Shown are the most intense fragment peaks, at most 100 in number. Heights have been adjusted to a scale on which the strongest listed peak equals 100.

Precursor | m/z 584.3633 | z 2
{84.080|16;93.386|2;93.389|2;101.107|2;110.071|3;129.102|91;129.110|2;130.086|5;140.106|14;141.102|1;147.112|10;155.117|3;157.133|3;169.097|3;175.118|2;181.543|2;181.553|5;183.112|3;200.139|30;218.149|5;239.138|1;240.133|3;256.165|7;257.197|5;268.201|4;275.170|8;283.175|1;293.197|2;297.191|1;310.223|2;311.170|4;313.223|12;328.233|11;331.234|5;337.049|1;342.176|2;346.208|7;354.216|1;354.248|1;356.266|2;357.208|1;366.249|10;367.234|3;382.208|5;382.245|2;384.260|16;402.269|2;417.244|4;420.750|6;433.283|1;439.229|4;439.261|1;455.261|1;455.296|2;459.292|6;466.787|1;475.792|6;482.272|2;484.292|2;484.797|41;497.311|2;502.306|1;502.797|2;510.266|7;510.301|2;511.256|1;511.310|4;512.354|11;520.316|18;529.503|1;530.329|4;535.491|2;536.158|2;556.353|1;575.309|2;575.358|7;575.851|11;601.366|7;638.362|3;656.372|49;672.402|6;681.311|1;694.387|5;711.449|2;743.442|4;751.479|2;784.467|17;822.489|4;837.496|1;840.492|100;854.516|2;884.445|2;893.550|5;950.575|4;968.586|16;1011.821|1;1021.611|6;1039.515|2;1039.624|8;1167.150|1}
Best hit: KKVHSVSALAK
Posterior probability: 0.90
Mods: none
Formula: C52H94N16O14
Theoretical neutral mass: 1166.7135 Da
Mass error: -1.3 ppm
Explained intensity: 37%
From protein: Ubiquitin-conjugating enzyme E2 variant 3 (UEVLD, Q8IX04)
Location: 406-416
Stretches of unproven order: H4-S7
Fragment assignments: imm(K-NH3) = 84.080, a1 = 101.107, imm(H) = 110.071, y1-H2O = 129.102, y1-NH3 = 130.086, y1 = 147.112, y2-H2O = 200.139, y2 = 218.149, b2 = 257.197, y3-H2O = 313.223, y3 = 331.234, b3 = 356.266, y4-H2O = 384.260, y4 = 402.269, b9-H2O^2+ = 466.787, b9^2+ = 475.792, b10-H2O^2+ = 502.306, b10-NH3^2+ = 502.797, b10^2+ = 511.310, y10^2+ = 520.316, prec-H2O^2+ = 575.358, prec-NH3^2+ = 575.851, b8 = 837.496, b9 = 950.575, b10 = 1021.611, y10 = 1039.624

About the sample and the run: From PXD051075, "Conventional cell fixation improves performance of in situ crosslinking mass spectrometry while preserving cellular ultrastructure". Species in the dataset: Escherichia coli and Homo sapiens. Digested with trypsin. Fragmentation by HCD; spectra measured on Orbitrap Eclipse.